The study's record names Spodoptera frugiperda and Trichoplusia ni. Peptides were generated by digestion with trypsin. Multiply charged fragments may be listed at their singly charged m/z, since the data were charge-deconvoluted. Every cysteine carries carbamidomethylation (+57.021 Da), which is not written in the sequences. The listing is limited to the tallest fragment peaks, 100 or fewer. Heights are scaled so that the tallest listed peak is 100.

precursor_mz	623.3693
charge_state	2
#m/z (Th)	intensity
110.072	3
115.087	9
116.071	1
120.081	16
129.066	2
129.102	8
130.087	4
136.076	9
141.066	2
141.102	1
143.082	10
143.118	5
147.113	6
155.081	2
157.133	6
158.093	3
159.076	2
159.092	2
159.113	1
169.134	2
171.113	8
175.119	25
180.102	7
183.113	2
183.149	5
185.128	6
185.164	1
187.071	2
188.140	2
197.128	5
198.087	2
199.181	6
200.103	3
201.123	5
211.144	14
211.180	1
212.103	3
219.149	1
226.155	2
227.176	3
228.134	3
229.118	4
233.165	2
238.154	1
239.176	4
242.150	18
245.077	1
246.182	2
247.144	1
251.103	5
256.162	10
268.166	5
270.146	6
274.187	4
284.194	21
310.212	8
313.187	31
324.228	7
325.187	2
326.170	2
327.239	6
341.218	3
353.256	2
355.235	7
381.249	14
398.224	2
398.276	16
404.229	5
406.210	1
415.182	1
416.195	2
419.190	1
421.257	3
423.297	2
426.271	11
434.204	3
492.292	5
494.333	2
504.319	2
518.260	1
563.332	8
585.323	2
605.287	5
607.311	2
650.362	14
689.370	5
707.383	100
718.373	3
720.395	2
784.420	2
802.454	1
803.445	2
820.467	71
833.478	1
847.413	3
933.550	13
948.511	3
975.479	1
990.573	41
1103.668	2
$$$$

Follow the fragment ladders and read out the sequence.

The precursor is at m/z 623.3693, its charge is 2+, and its neutral mass is 1244.724 Da.

y series, C-terminal residue first, counted from water plus a proton (19.018):
y1 175.119: +156.101 = R
y2 274.187: +99.068 = V
y3 421.257: +147.070 = F
y4 492.292: +71.035 = A
y5 563.332: +71.040 = A
y6 650.362: +87.030 = S
y7 707.383: +57.021 = G
y8 820.467: +113.084 = L/I
y9 933.550: +113.083 = L/I
y10 990.573: +57.023 = G
Subtracting the last y ion from MH+: 255.16 = a gap that fits R + V (order open)

The b series goes from the N-terminus, and its starting value is a proton (1.007):
b2 143.082: +142.075 = maybe A + A
b3 256.162: +113.080 = L/I
b4 313.187: +57.025 = G
b5 426.271: +113.084 = L/I

Partial sequence: <142.075>LGLLGSAAFVR. Read L as L or I.

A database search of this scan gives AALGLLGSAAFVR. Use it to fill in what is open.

AA accounts for the 142.075 gap (calc. 142.074).
Its calculated mass is 1244.724 Da, and the precursor gives 1244.724.

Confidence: 0.99
Matched peaks: 175.119 y1; 274.187 y2; 421.257 y3; 492.292 y4; 563.332 y5; 650.362 y6; 707.383 y7; 820.467 y8; 933.550 y9; 990.573 y10; 143.082 b2; 256.162 b3; 313.187 b4; 426.271 b5; 158.093 y1-NH3; 404.229 y3-NH3; 689.370 y7-H2O; 802.454 y8-H2O; 803.445 y8-NH3; 238.154 b3-H2O; 115.087 a2; 398.276 a5; 141.066 int SA-H2O; 143.118 int LG-CO; 157.133 int AL-CO; 159.076 int SA; 171.113 int LG; 185.128 int AL; 199.181 int LL-CO; 219.149 int FV-CO; 227.176 int LL; 242.150 int ALG; 247.144 int FV; 341.218 int GLLG; 355.235 int ALGL; 120.081 imm F